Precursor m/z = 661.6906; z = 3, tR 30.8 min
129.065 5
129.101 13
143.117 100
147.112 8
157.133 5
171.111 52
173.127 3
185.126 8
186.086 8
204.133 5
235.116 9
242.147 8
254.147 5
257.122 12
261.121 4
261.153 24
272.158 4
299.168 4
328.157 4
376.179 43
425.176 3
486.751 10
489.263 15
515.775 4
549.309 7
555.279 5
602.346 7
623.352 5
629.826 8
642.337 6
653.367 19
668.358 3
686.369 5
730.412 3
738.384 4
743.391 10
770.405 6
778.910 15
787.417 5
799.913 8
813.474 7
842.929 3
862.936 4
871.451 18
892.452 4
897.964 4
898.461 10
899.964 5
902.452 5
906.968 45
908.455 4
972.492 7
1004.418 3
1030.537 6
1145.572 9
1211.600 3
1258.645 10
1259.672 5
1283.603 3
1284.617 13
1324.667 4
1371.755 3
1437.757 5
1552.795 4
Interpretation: AVAGQANLLDKDGQIIN[Deamidated]GGK
Chance of being right: 0.99
Modifications: deamidation on N17; Elemental formula: C84H143N25O30; Calculated monoisotopic mass: 1982.0433 Da; Mass error: +3.4 ppm; Explained intensity: 73%; Cleavages seen: 18 of 19; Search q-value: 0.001
Identified fragments:
int. AG: 129.065
y1-H2O: 129.101
a2: 143.117
y1: 147.112
b2: 171.111
int. GQ: 186.086
y2: 204.133
b3: 242.147
int. AGQ: 257.122
y3: 261.153
b4: 299.168
int. AGQA: 328.157
y4: 376.179
y5: 489.263
y10^2: 515.775
y6: 602.346
y12^2: 629.826
y13^2: 686.369
y7: 730.412
y14^2: 743.391
y8-NH3: 770.405
y15^2: 778.910
y8: 787.417
y16^2: 842.929
y17-NH3^2: 862.936
y17^2: 871.451
y18-H2O^2: 897.964
y18-NH3^2: 898.461
y9: 902.452
y18^2: 906.968
y10: 1030.537
y11: 1145.572
y12: 1258.645
y13: 1371.755

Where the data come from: Enzyme used for proteolysis: trypsin. Recorded with HCD fragmentation (instrument: Orbitrap Exploris 480).